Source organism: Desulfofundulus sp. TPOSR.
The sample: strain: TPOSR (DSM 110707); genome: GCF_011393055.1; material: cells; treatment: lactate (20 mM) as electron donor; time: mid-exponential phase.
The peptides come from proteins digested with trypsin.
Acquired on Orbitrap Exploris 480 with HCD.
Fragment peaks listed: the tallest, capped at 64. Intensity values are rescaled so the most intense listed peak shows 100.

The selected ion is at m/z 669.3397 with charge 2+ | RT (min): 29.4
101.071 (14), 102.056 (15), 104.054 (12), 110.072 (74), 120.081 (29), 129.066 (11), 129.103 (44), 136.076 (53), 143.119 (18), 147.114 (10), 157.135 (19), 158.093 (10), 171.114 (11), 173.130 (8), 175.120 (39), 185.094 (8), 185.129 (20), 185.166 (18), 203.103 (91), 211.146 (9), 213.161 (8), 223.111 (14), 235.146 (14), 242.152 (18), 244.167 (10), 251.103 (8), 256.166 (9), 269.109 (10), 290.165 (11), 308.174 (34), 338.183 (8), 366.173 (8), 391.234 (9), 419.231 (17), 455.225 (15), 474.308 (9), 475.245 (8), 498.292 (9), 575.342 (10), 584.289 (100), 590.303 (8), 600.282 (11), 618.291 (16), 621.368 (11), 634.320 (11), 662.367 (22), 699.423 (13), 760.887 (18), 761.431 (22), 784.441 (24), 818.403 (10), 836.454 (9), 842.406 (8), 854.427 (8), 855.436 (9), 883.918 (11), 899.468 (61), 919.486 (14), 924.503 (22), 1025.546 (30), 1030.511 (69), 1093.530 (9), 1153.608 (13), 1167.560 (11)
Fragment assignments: y1 175.120; y4 474.308; y6 784.441; y7 899.468; y8 1030.511; y9 1167.560; y9^2 584.289; b2 171.114; b3 308.174; y1-NH3 158.093; b3-H2O 290.165; a2 143.119; internal HM 269.109; imm(M) 104.054; imm(H) 110.072; imm(F) 120.081; imm(Y) 136.076
Sequence: AVHMDYFVSIR (99%)
PTMs: none | Chemical formula: C61H92N16O16S | Calculated mass: 1336.6598 Da | Precursor error: +3.8 ppm | Backbone bonds with an ion: 6 of 10 | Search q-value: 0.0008